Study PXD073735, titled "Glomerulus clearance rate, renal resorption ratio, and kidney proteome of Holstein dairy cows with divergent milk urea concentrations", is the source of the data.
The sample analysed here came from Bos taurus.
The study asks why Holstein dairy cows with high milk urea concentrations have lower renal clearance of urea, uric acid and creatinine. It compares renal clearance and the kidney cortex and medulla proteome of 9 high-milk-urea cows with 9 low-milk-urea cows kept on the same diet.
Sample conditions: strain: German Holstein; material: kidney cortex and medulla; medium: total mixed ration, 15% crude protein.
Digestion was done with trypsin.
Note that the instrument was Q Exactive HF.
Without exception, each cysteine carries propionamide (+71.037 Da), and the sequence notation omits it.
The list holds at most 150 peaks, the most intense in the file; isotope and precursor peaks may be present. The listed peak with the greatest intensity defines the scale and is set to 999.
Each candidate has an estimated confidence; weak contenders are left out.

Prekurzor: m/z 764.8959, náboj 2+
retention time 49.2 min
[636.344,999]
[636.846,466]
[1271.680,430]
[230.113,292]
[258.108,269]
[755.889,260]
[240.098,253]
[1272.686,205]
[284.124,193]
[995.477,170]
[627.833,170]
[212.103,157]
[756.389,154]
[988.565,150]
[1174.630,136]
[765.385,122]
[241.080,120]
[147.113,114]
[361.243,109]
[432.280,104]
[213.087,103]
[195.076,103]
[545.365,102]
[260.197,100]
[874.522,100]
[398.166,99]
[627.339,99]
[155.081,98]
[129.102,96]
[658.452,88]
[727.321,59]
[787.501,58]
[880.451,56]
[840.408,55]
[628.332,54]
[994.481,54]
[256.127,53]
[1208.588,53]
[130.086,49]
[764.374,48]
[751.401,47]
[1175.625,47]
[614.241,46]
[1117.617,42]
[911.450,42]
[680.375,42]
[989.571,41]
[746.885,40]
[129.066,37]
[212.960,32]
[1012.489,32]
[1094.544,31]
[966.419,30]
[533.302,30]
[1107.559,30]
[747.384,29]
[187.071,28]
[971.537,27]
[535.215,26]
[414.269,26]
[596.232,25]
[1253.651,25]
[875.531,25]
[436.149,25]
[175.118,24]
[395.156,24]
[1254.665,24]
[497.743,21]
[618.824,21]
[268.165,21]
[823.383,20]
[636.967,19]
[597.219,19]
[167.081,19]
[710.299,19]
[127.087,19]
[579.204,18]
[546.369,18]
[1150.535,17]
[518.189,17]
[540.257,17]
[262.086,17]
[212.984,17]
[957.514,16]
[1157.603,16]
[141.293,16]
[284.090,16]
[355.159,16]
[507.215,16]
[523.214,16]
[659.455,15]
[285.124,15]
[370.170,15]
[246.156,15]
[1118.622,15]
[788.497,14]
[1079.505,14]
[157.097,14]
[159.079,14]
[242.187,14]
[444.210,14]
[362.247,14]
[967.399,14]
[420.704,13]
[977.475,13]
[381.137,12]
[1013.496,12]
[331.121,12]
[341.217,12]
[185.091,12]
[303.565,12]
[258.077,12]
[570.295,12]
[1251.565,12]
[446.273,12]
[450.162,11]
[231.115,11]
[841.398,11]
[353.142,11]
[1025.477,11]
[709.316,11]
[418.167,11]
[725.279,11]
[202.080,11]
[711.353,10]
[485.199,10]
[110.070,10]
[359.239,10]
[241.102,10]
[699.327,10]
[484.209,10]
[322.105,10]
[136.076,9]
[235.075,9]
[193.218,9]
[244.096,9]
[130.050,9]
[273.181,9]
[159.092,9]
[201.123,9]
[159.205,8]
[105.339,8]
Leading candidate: QEPGENSEILATLK (99%)
Chemical formula: C65H109N17O25
Error: -0.5 ppm
Explained intensity: 71%
Cleavages seen: 11 of 13
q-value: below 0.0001
Protein match: Glutathione peroxidase 3 (GPX3, P37141)
Protein's organism: Bos taurus
Precursor neutral mass: 1527.777 Da
Fragment matches: y1 at 147.113, y2 at 260.197, y3 at 361.243, y4 at 432.280, y5 at 545.365, y6 at 658.452, y8 at 874.522, y9 at 988.565, y10 at 1117.617, y11 at 1174.630, y12 at 1271.680, y12++ at 636.344, b2 at 258.108, b3 at 355.159, y1-H2O at 129.102, y1-NH3 at 130.086, y2-H2O at 242.187, y4-H2O at 414.269, y9-NH3 at 971.537, y11-NH3 at 1157.603, y12-H2O++ at 627.339, y12-NH3++ at 627.833, b2-H2O at 240.098, b2-NH3 at 241.080, b4-NH3 at 395.156, b5-H2O at 523.214, b7-NH3 at 725.279, b9-H2O at 966.419, b9-NH3 at 967.399, b10-H2O at 1079.505, b11-H2O at 1150.535, a2 at 230.113, p-H2O++ at 755.889, internal PG-CO at 127.087, internal PG at 155.081, internal GE at 187.071, internal NS at 202.080, internal EPG at 284.124, internal PGEN at 398.166, internal NSEI at 444.210, internal PGENS at 485.199, internal PGENSE at 614.241, a2 iso1 at 231.115, b2-H2O iso1 at 241.102, y3 iso1 at 362.247, y5 iso1 at 546.369, y12-NH3++ iso1 at 628.332, y12++ iso1 at 636.846, y6 iso1 at 659.455, p-H2O++ iso1 at 756.389, y8 iso1 at 875.531, y9 iso1 at 989.571, y10 iso1 at 1118.622, y11 iso1 at 1175.625, y12 iso1 at 1272.686